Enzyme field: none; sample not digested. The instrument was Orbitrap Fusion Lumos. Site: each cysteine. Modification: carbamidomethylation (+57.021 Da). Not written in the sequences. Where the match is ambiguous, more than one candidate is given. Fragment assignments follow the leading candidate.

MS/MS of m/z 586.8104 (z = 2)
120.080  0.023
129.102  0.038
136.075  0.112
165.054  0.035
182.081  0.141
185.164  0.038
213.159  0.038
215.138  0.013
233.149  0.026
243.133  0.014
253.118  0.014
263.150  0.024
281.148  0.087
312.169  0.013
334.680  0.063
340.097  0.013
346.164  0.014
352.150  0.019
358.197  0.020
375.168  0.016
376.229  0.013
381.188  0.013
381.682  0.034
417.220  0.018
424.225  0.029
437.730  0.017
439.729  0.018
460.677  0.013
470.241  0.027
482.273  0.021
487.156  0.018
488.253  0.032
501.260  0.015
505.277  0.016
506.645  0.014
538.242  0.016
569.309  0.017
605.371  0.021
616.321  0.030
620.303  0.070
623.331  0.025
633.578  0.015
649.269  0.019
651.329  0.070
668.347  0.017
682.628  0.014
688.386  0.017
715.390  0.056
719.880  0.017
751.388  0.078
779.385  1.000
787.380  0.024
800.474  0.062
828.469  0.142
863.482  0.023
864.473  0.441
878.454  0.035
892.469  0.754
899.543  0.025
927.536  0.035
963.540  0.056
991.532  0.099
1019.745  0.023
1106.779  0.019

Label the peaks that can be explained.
{"182.081": "y1 +Y", "281.148": "y2 +V", "505.277": "y8^2", "538.242": "b4", "651.329": "b5 +L", "779.385": "b6 +Q", "892.469": "b7 +I", "991.532": "b8 +V", "715.390": "b6-CH4SO", "381.188": "b6-H2O^2", "381.682": "b6-NH3^2", "828.469": "b7-CH4SO", "437.730": "b7-H2O^2", "927.536": "b8-CH4SO", "623.331": "a5", "751.388": "a6", "864.473": "a7", "963.540": "a8", "185.164": "IV-CO internal", "213.159": "IV internal", "136.075": "immonium Y"}

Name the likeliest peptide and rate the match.
YM[+15.9949]RALQIVY
Confidence in the match: almost certain

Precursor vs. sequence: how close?
The m/z should be 586.8103 in theory, so the error is +0.2 ppm.